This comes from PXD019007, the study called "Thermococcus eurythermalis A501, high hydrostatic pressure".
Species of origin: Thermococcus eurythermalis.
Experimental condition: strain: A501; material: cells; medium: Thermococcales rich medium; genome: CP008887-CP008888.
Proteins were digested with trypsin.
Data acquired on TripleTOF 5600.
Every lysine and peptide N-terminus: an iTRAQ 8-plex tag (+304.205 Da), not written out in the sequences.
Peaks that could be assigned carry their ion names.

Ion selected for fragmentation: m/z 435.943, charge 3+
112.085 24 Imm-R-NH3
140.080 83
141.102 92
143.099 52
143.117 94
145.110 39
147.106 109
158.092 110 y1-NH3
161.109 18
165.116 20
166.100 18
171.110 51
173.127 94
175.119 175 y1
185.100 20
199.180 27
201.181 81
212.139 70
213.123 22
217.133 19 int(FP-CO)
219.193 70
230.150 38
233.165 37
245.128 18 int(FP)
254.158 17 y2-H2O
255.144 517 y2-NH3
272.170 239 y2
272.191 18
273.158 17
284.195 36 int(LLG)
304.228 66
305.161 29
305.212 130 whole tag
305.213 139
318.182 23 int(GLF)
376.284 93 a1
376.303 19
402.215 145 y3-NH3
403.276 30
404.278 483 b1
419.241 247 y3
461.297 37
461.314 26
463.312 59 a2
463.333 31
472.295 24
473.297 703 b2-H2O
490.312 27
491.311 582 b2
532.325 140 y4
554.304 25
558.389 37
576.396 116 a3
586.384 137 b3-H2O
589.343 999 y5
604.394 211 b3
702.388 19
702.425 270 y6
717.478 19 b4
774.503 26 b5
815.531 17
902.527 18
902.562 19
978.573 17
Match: VSLLGLFPR (confidence 99%)
Modified residues: only the fixed ones; Molecular formula: C55[13C]7H104N15[15N]O14; Monoisotopic mass: 1304.8123 Da; Explained intensity: 77%; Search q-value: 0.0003; Species: Thermococcus eurythermalis; Observed mass: 1304.807 Da